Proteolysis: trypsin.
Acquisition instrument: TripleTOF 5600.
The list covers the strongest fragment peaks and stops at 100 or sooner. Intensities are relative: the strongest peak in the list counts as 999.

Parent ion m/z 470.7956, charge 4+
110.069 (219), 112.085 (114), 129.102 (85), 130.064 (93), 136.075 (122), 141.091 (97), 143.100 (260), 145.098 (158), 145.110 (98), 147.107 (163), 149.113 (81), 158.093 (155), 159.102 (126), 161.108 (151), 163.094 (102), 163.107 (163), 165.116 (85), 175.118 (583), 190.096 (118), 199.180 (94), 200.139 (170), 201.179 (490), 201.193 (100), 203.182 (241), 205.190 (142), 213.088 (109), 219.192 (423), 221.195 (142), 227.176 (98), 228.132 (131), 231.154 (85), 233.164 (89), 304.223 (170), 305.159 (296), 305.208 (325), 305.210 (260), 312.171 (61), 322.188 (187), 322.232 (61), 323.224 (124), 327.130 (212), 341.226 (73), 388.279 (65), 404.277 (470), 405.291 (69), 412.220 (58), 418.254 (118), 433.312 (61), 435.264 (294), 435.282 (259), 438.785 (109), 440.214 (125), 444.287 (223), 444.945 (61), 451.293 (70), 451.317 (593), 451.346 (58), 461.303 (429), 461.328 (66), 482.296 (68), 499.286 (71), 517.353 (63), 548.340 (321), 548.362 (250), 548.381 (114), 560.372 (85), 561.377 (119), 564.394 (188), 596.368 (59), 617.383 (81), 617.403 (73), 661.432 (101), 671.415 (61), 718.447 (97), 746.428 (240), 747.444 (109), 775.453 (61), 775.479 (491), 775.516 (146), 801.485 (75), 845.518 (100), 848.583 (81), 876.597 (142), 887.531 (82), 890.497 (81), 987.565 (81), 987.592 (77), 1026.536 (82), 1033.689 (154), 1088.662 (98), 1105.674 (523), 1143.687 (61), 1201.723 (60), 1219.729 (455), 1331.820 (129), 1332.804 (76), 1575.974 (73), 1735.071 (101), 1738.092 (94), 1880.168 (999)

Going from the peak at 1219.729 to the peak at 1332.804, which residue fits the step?
The spacing comes out at 113.075. That corresponds to leucine or isoleucine (L/I), residue mass 113.084.

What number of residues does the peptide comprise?
Residues: 10.

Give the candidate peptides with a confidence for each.
[iTRAQ8plex]-RK[iTRAQ8plex]PDNIIIFR (99%)

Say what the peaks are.
112.085 is immonium R-NH3; 158.093 is y1-NH3; 175.118 is y1; 305.159 is y2-NH3; 305.210 is whole tag; 322.188 is y2; 327.130 is internal PDN; 433.312 is a1; 435.264 is y3; 440.214 is internal PDNI; 444.945 is b6+++; 461.303 is b1; 548.362 is y4; 661.432 is y5; 775.479 is y6; 876.597 is b2-NH3; 890.497 is y7; 987.565 is y8; 1088.662 is b4-NH3; 1105.674 is b4; 1201.723 is b5-H2O; 1219.729 is b5; 1332.804 is b6; 1880.168 is p

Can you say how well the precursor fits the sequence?
-4.5 ppm, based on a calculated m/z of 470.7977.

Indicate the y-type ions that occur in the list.
y1, y2, y3, y4, y5, y6, y7 and y8.

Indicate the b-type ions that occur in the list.
b1, b4, b5 and b6.

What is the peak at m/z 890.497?
mz=890.497; ion=y7; description=the last 7 residues (DNIIIFR), charge 1+